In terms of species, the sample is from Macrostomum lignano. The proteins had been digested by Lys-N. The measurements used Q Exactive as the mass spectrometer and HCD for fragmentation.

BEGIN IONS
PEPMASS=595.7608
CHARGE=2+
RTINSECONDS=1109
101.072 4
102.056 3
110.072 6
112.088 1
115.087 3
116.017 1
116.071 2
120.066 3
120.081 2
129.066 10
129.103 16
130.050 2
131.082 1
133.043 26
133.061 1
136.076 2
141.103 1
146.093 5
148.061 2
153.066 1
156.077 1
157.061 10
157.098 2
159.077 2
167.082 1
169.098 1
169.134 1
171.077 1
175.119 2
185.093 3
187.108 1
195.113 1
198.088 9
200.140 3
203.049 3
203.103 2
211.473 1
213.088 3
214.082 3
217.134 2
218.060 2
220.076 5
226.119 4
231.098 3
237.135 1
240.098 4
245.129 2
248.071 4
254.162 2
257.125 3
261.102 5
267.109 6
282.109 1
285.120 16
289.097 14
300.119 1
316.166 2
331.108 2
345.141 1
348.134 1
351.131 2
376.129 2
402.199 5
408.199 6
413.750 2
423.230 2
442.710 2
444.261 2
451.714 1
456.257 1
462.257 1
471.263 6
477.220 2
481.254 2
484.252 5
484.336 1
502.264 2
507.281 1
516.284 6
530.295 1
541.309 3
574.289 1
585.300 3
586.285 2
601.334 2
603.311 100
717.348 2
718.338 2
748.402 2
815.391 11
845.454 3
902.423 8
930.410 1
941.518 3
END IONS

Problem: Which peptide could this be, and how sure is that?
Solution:
  AGC(+57.02)SPDPRTET	0.99

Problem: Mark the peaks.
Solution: y5 = 603.311; C(cam) immonium = 133.043; b3 = 289.097; y7 = 815.391; b2 = 129.066; y8 = 902.423; y7²⁺ = 408.199; int(PRTE) = 484.252; int(C(+57.02)S-CO) = 220.076; a3 = 261.102; int(C(+57.02)S) = 248.071; a2 = 101.072; int(PD) = 213.088; y2-H2O = 231.098; y5-H2O = 585.300; y1 = 120.066; int(SP) = 185.093; y1-H2O = 102.056; int(PR) = 254.162; b4 = 376.129; y5-NH3 = 586.285; int(GC(+57.02)) = 218.060; y8-H2O²⁺ = 442.710; int(SP-CO) = 157.098; y6 = 718.338; int(SPD) = 300.119; a4 = 348.134; int(SPD-H2O) = 282.109; y8²⁺ = 451.714; R-NH3 immonium = 112.088; int(SP-H2O) = 167.082

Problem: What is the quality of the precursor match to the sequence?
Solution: The deviation from the calculated m/z of 595.7590 is +3.1 ppm.